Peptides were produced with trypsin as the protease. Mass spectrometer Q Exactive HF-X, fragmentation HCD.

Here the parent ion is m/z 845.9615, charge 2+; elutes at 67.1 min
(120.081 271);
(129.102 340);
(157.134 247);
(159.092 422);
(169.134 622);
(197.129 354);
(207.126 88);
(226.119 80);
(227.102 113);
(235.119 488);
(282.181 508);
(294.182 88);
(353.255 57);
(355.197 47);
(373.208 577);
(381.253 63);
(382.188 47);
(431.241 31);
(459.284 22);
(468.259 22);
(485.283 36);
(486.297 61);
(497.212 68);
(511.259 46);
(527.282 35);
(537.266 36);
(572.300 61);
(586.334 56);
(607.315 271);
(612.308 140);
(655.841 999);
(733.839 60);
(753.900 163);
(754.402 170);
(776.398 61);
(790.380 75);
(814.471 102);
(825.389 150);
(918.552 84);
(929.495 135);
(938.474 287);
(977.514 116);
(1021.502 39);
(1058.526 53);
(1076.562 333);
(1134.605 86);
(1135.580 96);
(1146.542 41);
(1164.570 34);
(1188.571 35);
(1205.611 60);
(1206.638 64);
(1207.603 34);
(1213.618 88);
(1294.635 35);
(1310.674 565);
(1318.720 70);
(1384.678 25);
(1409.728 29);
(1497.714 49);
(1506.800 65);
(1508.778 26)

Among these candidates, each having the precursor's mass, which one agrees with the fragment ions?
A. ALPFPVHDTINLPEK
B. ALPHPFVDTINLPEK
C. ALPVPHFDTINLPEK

Answer C: ALPVPHFDTINLPEK. Number of matched b and y ions: 10 for A, 10 for B and 15 for C.

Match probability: 0.99
Annotated peaks:
- 655.84: y11++
- 169.13: int(PV-CO)
- 373.21: y3
- 1310.67: y11
- 282.18: b3
- 235.12: int(PH)
- 197.13: int(PV)
- 129.10: y1-H2O
- 1076.56: y9
- 607.32: y10++
- 120.08: Imm-F
- 157.13: a2
- 754.40: y13++ isotope
- 753.90: y13++
- 929.50: y8
- 227.10: int(PE)
- 814.47: y7
- 207.13: int(PH-CO)
- 294.18: int(PVP)
- 1213.62: y10
- 1318.72: b12
- 497.21: int(PHFD)
- 1506.80: y13
- 381.25: b4
- 486.30: y4
- 353.26: a4
- 382.19: int(PHF)
- 355.20: y3-H2O
- 431.24: int(PVPH)
- 1409.73: y12